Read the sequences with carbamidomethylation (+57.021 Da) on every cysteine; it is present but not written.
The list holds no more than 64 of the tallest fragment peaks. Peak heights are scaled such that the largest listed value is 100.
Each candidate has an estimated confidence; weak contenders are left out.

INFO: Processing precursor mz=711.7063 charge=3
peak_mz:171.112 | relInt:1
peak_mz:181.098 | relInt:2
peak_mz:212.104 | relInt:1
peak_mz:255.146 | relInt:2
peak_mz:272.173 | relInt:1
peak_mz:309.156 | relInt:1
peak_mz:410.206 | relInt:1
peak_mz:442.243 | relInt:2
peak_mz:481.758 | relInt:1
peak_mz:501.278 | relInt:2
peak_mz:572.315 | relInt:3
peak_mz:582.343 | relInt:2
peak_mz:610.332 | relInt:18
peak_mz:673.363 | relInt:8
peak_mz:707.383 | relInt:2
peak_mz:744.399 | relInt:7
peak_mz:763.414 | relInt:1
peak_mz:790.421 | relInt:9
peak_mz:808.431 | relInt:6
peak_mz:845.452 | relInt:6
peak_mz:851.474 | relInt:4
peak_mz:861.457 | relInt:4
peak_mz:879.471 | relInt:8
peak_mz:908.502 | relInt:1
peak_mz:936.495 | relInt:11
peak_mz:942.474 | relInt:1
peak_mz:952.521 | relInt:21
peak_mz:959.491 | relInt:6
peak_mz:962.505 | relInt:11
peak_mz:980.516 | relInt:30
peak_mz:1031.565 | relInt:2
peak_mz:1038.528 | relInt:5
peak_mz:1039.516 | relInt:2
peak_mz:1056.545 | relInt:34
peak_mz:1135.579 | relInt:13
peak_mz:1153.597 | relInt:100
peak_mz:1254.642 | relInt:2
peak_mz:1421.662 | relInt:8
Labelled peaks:
1153.597  y11
1056.545  y10
980.516  b10
952.521  a10
610.332  b6
1135.579  y11-H2O
962.505  b10-H2O
790.421  b8-H2O
673.363  y6
879.471  b9
744.399  y7
845.452  y8
959.491  y9
808.431  b8
1038.528  y10-H2O
851.474  a9
861.457  b9-H2O
572.315  y5
501.278  y4
1254.642  y12
442.243  b4
1039.516  y10-NH3
707.383  b7
255.146  y2-NH3
272.173  y2
309.156  int PPN
212.104  int PN
481.758  b10-H2O++
410.206  int TPPN
942.474  y9-NH3
ID: ARDVPAPTATPPNTATATQPR, 0.99
PTMs: none | Elemental formula: C90H149N29O31 | Measured neutral mass: 2132.097 Da | Residues whose order the peaks leave open: A1-V4, P5-A6, T18-Q19, P20-R21

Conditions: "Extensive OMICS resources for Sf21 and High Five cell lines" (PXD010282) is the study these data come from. The study covers Spodoptera frugiperda and Trichoplusia ni. Sample details: strain: High Five; material: cells; extract: tryptic peptides, high pH reversed-phase prefractionated; method: MaxQuant Andromeda peak list, HCD FTMS. The protease used was trypsin. Peaks come from MaxQuant's processed lists, in which most multiply charged fragments are given as 1+.